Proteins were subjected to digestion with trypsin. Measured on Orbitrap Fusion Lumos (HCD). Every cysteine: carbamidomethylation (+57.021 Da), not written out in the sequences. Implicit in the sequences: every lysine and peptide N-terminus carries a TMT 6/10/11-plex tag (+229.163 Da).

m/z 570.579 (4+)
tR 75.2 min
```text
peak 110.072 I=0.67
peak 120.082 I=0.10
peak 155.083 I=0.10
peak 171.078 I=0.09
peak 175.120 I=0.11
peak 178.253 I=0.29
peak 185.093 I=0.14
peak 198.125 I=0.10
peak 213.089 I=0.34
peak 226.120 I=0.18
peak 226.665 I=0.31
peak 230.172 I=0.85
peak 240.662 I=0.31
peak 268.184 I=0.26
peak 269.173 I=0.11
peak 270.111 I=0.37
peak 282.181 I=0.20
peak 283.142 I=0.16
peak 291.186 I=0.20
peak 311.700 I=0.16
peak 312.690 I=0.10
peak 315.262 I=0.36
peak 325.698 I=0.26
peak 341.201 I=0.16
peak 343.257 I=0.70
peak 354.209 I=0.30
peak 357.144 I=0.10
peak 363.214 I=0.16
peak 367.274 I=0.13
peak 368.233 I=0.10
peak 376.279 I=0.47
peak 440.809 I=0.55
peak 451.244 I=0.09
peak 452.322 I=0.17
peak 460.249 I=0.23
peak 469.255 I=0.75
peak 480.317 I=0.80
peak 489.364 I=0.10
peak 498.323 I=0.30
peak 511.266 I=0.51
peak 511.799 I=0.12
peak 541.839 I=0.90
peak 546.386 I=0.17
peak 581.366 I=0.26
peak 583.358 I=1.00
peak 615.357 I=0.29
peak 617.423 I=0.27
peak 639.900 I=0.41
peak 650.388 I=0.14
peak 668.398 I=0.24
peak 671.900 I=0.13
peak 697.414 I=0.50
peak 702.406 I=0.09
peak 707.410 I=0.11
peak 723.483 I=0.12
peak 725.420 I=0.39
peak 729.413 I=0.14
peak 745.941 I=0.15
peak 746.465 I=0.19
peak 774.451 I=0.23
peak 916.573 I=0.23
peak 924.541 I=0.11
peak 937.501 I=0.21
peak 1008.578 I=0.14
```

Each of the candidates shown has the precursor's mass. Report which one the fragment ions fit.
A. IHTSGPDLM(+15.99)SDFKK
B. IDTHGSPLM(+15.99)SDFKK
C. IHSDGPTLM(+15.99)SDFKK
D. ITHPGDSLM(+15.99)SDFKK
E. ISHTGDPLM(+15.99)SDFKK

Option A. Ion matches (b and y): 18 for A, 10 for B, 12 for C, 12 for D and 13 for E.

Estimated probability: 99%
Interpreted peaks:
376.28	y1
367.27	y2 2+
440.81	y3 2+
498.32	y4 2+
541.84	y5 2+
615.36	y6 2+
671.90	y7 2+
729.41	y8 2+
343.26	b1
480.32	b2
240.66	b2 2+
581.37	b3
291.19	b3 2+
668.40	b4
725.42	b5
363.21	b5 2+
937.50	b7
469.26	b7 2+
583.36	y6-CH4SO 2+
639.90	y7-CH4SO 2+
697.41	y8-CH4SO 2+
282.18	b3-H2O 2+
650.39	b4-H2O
325.70	b4-H2O 2+
707.41	b5-H2O
354.21	b5-H2O 2+
460.25	b7-H2O 2+
315.26	a1
452.32	a2
155.08	internal GP
185.09	internal PD-CO
213.09	internal PD
270.11	internal GPD
357.14	internal SGPD
110.07	Imm-H
120.08	Imm-F
230.17	whole tag